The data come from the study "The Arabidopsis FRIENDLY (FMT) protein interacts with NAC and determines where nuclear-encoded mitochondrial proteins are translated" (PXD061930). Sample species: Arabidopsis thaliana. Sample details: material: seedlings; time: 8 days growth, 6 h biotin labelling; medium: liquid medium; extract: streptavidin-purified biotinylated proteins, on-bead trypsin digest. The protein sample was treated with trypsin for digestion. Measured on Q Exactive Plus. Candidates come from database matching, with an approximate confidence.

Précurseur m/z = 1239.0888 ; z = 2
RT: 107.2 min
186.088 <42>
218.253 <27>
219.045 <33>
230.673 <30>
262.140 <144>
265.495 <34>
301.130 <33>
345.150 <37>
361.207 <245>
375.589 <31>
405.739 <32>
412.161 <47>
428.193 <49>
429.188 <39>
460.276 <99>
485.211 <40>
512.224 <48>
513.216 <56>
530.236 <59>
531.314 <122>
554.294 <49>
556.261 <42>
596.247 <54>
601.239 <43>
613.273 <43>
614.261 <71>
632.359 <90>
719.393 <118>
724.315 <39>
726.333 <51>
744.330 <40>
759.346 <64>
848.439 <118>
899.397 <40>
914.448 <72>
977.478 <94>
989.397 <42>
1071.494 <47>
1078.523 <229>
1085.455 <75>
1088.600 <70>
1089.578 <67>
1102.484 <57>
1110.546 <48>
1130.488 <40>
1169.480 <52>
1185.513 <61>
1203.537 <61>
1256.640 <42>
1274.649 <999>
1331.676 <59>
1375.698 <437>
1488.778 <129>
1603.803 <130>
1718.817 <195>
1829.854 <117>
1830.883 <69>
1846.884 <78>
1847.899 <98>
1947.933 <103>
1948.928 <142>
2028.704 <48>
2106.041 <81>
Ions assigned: 262.14 y2 +DK, 361.21 y3 +V, 460.28 y4 +V, 531.31 y5 +A, 632.36 y6 +T, 719.39 y7 +S, 848.44 y8 +E, 977.48 y9 +E, 1078.52 y10 +T, 1274.65 y12 +PV, 1375.70 y13 +T, 1488.78 y14 +I, 1603.80 y15 +D, 1718.82 y16 +D, 1846.88 y17 +Q, 1947.93 y18 +T, 2106.04 y20 +GT, 186.09 b2 +AN, 429.19 b4 +WG, 530.24 b5 +T, 759.35 b7 +TQ, 989.40 b9 +DD, 1102.48 b10 +I, 1203.54 b11 +T, 1256.64 y12-H2O, 1829.85 y17-NH3, 412.16 b4-NH3, 512.22 b5-H2O, 513.22 b5-NH3, 613.27 b6-H2O, 614.26 b6-NH3, 1085.46 b10-NH3, 1185.51 b11-H2O, 301.13 int(NW), 556.26 int(PVTEE), 1847.90 y17 M+1, 1948.93 y18 M+1
Match: ANWGTTQDDITPVTEESTAVVDK
Confidence in the match: 99%
PTMs: none | Calculated monoisotopic mass: 2476.1605 Da | Matched intensity: 79% | Cleavages seen: 19 of 22 | Measured neutral mass: 2476.163 Da